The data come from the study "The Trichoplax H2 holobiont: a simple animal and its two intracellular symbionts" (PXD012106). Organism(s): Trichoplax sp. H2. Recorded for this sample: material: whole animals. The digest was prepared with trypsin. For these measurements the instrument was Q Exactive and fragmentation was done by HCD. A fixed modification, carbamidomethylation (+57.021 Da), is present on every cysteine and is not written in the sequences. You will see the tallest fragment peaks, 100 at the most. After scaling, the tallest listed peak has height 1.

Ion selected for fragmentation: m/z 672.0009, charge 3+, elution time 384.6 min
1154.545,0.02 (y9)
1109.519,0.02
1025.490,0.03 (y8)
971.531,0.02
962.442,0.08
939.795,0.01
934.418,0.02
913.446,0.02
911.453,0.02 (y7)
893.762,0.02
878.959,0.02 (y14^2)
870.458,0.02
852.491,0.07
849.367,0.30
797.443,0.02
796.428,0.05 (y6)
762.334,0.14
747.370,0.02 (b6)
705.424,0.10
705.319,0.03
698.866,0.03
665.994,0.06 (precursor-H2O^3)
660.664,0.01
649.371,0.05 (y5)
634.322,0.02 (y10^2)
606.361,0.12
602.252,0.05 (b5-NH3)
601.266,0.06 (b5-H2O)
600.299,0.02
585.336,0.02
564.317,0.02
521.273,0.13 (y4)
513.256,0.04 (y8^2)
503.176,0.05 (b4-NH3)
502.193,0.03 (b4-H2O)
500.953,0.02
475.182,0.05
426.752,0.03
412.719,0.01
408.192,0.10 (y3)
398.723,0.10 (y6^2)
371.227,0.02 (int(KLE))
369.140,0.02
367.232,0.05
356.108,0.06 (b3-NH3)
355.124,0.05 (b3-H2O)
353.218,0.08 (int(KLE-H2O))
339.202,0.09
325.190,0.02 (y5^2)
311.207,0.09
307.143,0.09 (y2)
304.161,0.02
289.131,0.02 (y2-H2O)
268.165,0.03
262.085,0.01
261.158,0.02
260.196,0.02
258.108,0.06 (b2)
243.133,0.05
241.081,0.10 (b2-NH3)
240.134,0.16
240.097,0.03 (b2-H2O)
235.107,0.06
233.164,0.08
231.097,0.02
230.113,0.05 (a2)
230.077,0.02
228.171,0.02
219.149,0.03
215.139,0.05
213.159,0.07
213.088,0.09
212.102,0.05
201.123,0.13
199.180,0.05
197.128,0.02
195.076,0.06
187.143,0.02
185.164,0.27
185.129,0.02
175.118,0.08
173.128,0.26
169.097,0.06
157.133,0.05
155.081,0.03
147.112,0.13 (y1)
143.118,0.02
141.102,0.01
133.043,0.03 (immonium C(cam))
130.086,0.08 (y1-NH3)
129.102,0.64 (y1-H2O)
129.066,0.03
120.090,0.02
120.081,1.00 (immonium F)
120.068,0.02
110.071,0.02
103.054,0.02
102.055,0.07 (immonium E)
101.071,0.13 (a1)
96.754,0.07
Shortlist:
1) QEDFVKLENDFKLTCK, probability 99%
Share of listed intensity explained: 50%; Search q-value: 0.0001; Protein match: glutamate carboxypeptidase II (TRIADDRAFT_64334, B3SAI0); Protein positions: 112-127; Order taken from the database: Q1-E2, D3-K6